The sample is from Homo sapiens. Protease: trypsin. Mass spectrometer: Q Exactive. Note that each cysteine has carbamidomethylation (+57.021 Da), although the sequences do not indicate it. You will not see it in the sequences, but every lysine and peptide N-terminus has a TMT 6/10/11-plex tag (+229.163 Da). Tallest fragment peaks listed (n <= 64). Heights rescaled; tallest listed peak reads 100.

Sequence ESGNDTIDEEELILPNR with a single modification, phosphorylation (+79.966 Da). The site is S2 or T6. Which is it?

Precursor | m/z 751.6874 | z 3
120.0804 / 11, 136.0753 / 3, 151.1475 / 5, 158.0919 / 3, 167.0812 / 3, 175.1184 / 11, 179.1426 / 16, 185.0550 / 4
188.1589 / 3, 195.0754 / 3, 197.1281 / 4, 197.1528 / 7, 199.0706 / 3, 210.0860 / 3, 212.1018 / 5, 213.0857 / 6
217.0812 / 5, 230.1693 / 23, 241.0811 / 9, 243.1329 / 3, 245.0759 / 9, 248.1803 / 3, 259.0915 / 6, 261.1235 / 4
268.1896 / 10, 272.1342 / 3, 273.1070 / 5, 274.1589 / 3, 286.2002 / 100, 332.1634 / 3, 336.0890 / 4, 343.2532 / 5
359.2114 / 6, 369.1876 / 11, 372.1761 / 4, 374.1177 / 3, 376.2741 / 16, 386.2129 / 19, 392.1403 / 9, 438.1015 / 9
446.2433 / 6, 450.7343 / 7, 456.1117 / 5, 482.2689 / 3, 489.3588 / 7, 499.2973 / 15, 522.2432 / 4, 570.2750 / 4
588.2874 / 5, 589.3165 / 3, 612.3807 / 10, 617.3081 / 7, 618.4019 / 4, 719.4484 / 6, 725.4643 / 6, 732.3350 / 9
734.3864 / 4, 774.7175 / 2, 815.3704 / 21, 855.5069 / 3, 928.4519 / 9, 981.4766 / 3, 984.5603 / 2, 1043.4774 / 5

b2 at 446.2433, b4 at 617.3081 and b5 at 732.3350 will fit T6 but will not fit S2. Modified at T6: ESGNDT[Phospho]IDEEELILPNR.

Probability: 0.99
What each peak is: [(230.1693, "tag ion"), (815.3704, "b6-H3PO4"), (386.2129, "y3"), (499.2973, "y4"), (369.1876, "y3-NH3"), (175.1184, "y1"), (612.3807, "y5"), (928.4519, "b7-H3PO4"), (732.3350, "b5"), (617.3081, "b4"), (359.2114, "b1"), (725.4643, "y6"), (446.2433, "b2"), (1043.4774, "b8-H3PO4"), (372.1761, "int(EEL)"), (482.2689, "y4-NH3"), (272.1342, "y2-NH3"), (589.3165, "a4"), (158.0919, "y1-NH3"), (374.1177, "int(DEE)")]